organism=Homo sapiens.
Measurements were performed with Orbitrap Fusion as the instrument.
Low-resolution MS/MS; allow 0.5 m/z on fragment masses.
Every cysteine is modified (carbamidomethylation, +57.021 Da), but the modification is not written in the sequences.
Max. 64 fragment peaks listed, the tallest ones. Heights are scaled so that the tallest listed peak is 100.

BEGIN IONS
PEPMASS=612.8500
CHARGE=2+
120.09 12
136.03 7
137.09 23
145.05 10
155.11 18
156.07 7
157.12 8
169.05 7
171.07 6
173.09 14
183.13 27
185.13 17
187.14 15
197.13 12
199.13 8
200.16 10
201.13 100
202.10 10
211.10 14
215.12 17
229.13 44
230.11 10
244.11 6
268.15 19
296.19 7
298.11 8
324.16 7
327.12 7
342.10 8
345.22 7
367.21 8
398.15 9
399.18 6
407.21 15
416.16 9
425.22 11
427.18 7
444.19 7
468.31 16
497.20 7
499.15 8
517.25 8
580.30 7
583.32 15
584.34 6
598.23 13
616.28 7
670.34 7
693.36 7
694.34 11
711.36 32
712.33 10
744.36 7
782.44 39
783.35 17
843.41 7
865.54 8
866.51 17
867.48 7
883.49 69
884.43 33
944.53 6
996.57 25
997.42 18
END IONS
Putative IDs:
1. EVITAQDTVIK[Label:13C(6)15N(2)], 0.99
Mods: a heavy SILAC label on K11 | Calculated mass: 1223.6853 Da | Precursor error: +0.1 ppm | Share of listed intensity explained: 61% | Bond coverage: 9 of 10 | Source protein: Structural maintenance of chromosomes protein 2 (SMC2, O95347) | Protein positions: 880-890 | Residues whose order the peaks leave open: E1-V2
Peaks accounted for: 137.09 -> y1-H2O, 155.11 -> y1, 201.13 -> a2, 211.10 -> b2-H2O, 229.13 -> b2, 268.15 -> y2, 324.16 -> b3-H2O, 342.10 -> b3, 367.21 -> y3, 425.22 -> b4-H2O, 468.31 -> y4, 583.32 -> y5, 584.34 -> y5 isotope, 693.36 -> y6-H2O, 694.34 -> y6-NH3, 711.36 -> y6, 712.33 -> y6 isotope, 782.44 -> y7, 783.35 -> y7 isotope, 865.54 -> y8-H2O, 866.51 -> y8-NH3, 867.48 -> y8-NH3 isotope, 883.49 -> y8, 884.43 -> y8 isotope, 996.57 -> y9, 997.42 -> y9 isotope